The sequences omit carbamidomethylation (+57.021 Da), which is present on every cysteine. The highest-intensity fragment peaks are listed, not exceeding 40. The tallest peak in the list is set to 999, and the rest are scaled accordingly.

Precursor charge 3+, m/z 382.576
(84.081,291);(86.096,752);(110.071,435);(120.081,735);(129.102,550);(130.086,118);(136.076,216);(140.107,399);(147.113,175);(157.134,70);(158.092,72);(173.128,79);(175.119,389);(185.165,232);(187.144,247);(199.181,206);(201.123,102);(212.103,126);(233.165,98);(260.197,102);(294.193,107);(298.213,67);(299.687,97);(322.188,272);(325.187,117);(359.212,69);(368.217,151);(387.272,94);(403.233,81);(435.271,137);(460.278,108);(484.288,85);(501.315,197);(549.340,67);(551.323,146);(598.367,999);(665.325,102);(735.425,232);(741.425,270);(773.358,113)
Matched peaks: {"86.096": "L/I immonium", "110.071": "H immonium", "158.092": "y1-NH3", "175.119": "y1", "199.181": "a2", "212.103": "internal PN", "294.193": "internal K[+56.0262]H-CO", "298.213": "internal LK[+56.0262]", "299.687": "y5(2+)", "322.188": "internal K[+56.0262]H", "325.187": "internal PNI", "368.217": "y6(2+)", "387.272": "y3", "435.271": "internal LK[+56.0262]H", "460.278": "y7(2+)", "484.288": "y4-NH3", "501.315": "y4", "598.367": "y5", "735.425": "y6"}
Ranked matches: {"LLK[+56.0262]HPNIVR": 0.90}
Modified residues: propionylation on K3
Theoretical neutral mass: 1144.7081 Da
Neutral mass: 1144.706 Da
Order taken from the database: I7-V8

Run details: Species listed for the study: Escherichia coli and Homo sapiens. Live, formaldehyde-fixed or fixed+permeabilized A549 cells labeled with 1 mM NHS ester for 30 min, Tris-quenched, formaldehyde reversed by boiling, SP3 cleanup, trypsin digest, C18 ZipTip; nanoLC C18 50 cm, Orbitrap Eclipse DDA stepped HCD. Sample conditions: strain: A549; material: cells; treatment: 4% formaldehyde fixation; dose: 1 mM labeling reagent; time: 30 min labeling; medium: Ham's F-12K with 10% FBS. Protease used: trypsin. The instrument in this experiment was Orbitrap Eclipse; ions were fragmented by HCD.